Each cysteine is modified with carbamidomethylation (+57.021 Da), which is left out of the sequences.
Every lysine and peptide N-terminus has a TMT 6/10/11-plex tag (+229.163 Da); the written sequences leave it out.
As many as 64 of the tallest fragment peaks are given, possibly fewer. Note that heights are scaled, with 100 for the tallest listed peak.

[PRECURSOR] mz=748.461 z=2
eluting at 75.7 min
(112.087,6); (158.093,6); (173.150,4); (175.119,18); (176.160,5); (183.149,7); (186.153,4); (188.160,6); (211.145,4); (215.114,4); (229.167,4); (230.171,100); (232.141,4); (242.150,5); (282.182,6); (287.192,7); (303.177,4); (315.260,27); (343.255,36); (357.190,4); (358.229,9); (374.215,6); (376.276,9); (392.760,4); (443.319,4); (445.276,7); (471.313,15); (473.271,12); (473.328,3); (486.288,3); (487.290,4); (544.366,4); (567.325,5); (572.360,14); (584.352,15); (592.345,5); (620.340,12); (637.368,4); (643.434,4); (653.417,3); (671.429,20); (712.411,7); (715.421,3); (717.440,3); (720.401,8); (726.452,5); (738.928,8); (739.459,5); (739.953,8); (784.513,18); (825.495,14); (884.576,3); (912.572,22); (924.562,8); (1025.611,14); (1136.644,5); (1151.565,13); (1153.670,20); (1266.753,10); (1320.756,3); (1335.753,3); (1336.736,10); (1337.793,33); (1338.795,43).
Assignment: LQTVLQPIAAGR [99%]
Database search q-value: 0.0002
Organism: Synechococcus elongatus
Precursor neutral mass: 1494.907 Da
Order not shown by the fragments: P7-I8
Peaks accounted for: 112.087 (immonium R-NH3), 158.093 (y1-NH3), 175.119 (y1), 183.149 (int(PI-CO)), 211.145 (int(PI)), 215.114 (y2-NH3), 230.171 (intact tag), 232.141 (y2), 242.150 (int(LQ)), 282.182 (int(PIA)), 303.177 (y3), 315.260 (a1), 343.255 (b1), 357.190 (y4-NH3), 374.215 (y4), 443.319 (a2), 471.313 (b2), 544.366 (a3), 567.325 (y6-NH3), 572.360 (b3), 584.352 (y6), 643.434 (a4), 653.417 (b4-H2O), 671.429 (b4), 712.411 (y7), 739.459 (prec-H2O^2+), 739.953 (prec-NH3^2+), 784.513 (b5), 825.495 (y8), 884.576 (a6), 912.572 (b6), 924.562 (y9), 1025.611 (y10), 1136.644 (y11-NH3), 1153.670 (y11)

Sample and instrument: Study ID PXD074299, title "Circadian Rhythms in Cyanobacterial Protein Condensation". Species: Synechococcus elongatus PCC 7942 = FACHB-805. Sample details: strain: PCC 7942; time: dusk; extract: insoluble pellet fraction. Proteolytic enzyme: trypsin. How were the spectra acquired? On Orbitrap Fusion Lumos, using HCD.